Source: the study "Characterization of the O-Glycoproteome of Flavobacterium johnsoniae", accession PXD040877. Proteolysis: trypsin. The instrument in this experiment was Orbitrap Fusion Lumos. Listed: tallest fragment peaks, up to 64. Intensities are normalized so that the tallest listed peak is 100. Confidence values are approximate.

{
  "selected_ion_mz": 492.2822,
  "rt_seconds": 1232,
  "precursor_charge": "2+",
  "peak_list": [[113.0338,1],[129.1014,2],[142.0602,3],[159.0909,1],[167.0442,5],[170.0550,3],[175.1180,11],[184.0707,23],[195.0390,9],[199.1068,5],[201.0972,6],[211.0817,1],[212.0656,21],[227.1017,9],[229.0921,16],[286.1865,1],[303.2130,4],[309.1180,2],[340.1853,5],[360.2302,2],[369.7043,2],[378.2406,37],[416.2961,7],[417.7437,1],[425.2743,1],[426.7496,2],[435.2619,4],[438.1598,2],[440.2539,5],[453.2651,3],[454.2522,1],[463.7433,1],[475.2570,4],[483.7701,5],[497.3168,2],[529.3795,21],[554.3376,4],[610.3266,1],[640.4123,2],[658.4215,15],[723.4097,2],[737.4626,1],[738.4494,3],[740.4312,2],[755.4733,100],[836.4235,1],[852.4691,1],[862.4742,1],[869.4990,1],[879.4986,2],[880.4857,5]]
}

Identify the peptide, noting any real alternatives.
NNPELIKR - 0.99

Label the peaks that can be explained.
- y1+, 175.1180
- internal PE-CO, 199.1068
- a2+, 201.0972
- b2-H2O+, 211.0817
- b2-NH3+, 212.0656
- internal PE, 227.1017
- b2+, 229.0921
- y2-NH3+, 286.1865
- y2+, 303.2130
- b3-NH3+, 309.1180
- internal PEL, 340.1853
- y6++, 378.2406
- y3+, 416.2961
- y7-NH3++, 426.7496
- y7++, 435.2619
- b4-NH3+, 438.1598
- internal PELI, 453.2651
- parent-NH3++, 483.7701
- y4+, 529.3795
- y5-H2O+, 640.4123
- y5+, 658.4215
- y6-H2O+, 737.4626
- y6-NH3+, 738.4494
- y6+, 755.4733

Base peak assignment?
You are looking at y6+ at m/z 755.4733, which corresponds to the last 6 residues (PELIKR), charge 1+.

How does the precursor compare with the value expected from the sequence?
Calc. m/z 492.2853, error -6.2 ppm.